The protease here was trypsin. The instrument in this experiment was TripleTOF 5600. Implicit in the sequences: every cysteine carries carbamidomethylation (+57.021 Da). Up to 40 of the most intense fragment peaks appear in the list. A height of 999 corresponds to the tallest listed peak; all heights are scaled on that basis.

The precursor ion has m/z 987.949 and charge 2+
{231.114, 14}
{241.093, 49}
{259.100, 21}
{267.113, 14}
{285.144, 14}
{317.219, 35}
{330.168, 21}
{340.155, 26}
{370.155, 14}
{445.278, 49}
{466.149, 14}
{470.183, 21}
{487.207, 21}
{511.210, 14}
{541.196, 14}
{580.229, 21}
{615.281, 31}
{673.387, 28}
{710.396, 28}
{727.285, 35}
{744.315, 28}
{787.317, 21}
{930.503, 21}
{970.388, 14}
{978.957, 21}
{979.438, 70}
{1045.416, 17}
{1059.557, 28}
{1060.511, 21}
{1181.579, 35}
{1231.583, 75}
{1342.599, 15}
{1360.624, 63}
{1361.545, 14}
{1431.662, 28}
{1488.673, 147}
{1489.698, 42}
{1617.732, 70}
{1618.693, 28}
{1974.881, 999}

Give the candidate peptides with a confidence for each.
NGSVEGAEGDEQEEVQVAK (near certain, 99%)

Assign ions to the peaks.
317.219 [y3]; 445.278 [y4]; 673.387 [y6]; 930.503 [y8]; 1231.583 [y11]; 1360.624 [y12]; 1431.662 [y13]; 1488.673 [y14]; 1617.732 [y15]; 259.100 [b3]; 487.207 [b5]; 615.281 [b7]; 744.315 [b8]; 1045.416 [b11]; 1342.599 [y12-H2O]; 241.093 [b3-H2O]; 340.155 [b4-H2O]; 470.183 [b5-NH3]; 727.285 [b8-NH3]; 978.957 [parent-H2O^2+]; 979.438 [parent-NH3^2+]; 1974.881 [parent]

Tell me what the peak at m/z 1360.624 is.
The ion at m/z 1360.624 is y12, corresponding to the last 12 residues (EGDEQEEVQVAK), charge 1+.

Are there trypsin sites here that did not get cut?
No, none.

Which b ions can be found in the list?
b3, b5, b7, b8 and b11.

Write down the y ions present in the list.
y3, y4, y6, y8, y11, y12, y13, y14 and y15.